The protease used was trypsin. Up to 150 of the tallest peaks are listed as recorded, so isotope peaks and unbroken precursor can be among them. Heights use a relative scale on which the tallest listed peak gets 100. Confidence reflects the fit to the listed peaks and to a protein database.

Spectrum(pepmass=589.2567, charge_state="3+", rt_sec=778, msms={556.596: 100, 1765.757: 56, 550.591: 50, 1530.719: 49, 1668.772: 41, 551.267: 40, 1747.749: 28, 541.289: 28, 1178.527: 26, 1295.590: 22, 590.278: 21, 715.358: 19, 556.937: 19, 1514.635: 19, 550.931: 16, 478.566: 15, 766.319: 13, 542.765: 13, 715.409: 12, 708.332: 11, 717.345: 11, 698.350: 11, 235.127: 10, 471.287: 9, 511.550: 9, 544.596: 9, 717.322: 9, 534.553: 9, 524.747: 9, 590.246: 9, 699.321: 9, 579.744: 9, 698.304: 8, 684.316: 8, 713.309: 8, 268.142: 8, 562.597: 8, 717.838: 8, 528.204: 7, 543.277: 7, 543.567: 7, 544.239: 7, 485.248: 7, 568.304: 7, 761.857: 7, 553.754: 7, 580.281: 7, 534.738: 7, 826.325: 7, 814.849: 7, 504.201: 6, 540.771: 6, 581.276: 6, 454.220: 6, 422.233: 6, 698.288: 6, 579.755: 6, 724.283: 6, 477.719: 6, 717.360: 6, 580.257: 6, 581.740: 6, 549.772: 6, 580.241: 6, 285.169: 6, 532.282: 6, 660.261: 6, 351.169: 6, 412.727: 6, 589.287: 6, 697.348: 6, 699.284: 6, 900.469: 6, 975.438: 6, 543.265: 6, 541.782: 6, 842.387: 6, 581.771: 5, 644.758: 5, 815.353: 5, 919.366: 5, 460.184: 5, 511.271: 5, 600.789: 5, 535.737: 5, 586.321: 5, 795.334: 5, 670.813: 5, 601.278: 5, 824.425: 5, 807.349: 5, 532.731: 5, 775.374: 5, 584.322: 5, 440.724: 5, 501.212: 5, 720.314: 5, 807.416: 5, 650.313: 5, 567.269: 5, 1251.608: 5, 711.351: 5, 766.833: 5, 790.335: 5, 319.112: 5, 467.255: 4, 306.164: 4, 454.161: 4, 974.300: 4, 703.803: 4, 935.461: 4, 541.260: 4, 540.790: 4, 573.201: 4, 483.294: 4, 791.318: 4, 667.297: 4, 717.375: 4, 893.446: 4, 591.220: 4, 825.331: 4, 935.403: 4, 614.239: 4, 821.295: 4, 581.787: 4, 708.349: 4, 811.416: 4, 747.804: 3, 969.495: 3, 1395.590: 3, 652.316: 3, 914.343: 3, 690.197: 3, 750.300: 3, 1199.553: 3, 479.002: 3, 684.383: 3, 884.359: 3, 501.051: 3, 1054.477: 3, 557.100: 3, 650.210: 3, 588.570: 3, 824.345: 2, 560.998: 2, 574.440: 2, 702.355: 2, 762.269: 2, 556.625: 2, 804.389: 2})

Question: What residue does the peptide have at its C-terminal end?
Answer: K, lysine.

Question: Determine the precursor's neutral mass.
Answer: A neutral mass of 1764.748 Da follows from (m/z − 1.00728) × 3.

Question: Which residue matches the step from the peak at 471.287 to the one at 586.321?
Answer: Observed difference: 115.034. Matching residue: aspartate (D). Residue mass: 115.027.

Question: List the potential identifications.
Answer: HPHPDDS[+79.9663]GKEDGLGPK
Probability correct: 99%
Alternatives: none in contention

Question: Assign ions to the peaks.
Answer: precursor-H3PO4+++ 556.596 | y15-H3PO4 1530.719 | y7 715.358 | y14-NH3 1514.635 | y14++ 766.319 | y11-H3PO4++ 542.765 | y14-H3PO4++ 717.345 | y5 471.287 | b13-H3PO4++ 684.316 | y15+++ 543.567 | y10-H3PO4++ 485.248 | y6-H2O 568.304 | y15++ 814.849 | y8++ 422.233 | b13-H2O++ 724.283 | y7-H2O 697.348 | y9 900.469 | y11-H3PO4++ iso1 543.265 | y15++ iso1 815.353 | y6 586.321 | b8-H3PO4 825.331 | y10-H3PO4 969.495 | y12-H3PO4 1199.553